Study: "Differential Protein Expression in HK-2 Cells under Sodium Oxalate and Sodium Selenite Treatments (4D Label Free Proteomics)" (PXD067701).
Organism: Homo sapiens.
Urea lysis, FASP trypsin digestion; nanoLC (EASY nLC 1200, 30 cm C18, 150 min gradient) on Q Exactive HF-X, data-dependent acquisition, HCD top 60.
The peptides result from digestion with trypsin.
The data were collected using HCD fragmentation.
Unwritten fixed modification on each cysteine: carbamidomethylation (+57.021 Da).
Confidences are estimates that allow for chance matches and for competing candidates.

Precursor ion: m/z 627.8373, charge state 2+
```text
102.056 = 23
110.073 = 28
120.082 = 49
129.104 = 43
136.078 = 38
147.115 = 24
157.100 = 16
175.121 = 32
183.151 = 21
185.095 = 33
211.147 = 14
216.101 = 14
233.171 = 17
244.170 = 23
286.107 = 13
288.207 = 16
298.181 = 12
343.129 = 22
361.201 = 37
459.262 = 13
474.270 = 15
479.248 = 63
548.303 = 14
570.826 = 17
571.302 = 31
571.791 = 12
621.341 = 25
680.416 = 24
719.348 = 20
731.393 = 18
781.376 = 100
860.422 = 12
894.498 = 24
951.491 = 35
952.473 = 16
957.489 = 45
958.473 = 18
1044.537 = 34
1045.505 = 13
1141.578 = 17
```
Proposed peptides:
1. IPSPELQEWR (99%)
Mods: none
Formula: C57H87N15O17
Mass error: +15.6 ppm
Explained intensity: 27%
Measured neutral mass: 1253.660 Da
Specificity: one end was not made by the enzyme
Labelled peaks: {"479.248": "y7++", "957.489": "y7", "361.201": "y2", "175.121": "y1", "102.056": "Imm-E", "183.151": "a2", "731.393": "y5", "1141.578": "y9", "211.147": "b2", "298.181": "b3"}